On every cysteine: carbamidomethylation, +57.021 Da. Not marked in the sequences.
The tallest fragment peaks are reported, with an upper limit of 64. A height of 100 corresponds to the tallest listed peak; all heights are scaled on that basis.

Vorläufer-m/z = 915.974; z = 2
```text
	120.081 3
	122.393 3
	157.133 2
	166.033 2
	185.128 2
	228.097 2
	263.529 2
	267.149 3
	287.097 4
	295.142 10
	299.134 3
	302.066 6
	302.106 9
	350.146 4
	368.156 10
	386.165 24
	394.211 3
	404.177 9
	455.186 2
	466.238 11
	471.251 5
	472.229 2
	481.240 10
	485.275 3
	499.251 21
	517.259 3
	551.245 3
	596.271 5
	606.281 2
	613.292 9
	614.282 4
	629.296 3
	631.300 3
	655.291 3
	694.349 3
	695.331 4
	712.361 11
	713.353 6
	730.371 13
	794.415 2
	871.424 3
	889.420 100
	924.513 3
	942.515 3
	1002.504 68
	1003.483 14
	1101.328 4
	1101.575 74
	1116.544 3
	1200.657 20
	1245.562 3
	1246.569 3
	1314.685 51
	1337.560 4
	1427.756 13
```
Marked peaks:
- b3-H2O, 228.097
- b5-H2O, 386.165
- b5, 404.177
- y4, 466.238
- b6-H2O, 499.251
- b6, 517.259
- b7-H2O, 613.292
- b7-NH3, 614.282
- y5, 629.296
- b7, 631.300
- b8-H2O, 712.361
- b8-NH3, 713.353
- b8, 730.371
- y7, 889.420
- b10-H2O, 924.513
- b10, 942.515
- y8, 1002.504
- y9, 1101.575
- y10, 1200.657
- y11, 1314.685
- y12, 1427.756
Putative peptide: SSAGTINVVLPYYGYAR [confident]
Modified residues: none
Calculated monoisotopic mass: 1829.9312 Da
Matched intensity: 75%
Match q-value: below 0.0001
Protein: Ribose-phosphate pyrophosphokinase (prs, A0A3Q8C8F5)
Residues: 86-102
Measured neutral mass: 1829.933 Da

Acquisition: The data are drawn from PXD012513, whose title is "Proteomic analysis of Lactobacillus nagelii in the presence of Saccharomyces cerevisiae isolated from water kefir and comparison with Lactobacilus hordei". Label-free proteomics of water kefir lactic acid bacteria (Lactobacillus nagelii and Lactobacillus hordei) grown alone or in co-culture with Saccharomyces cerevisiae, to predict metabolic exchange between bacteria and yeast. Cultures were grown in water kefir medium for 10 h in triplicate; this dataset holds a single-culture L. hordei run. Cultures TCA-precipitated, acetone washed, urea lysis with glass-bead disruption, DTT reduction, chloroacetamide alkylation, trypsin digestion, C18 desalting; nanoLC C18 120 min gradient on Q Exactive HF, data-dependent HCD, label-free. Proteolytic enzyme: trypsin. MS instrument: Q Exactive HF | fragmentation: HCD.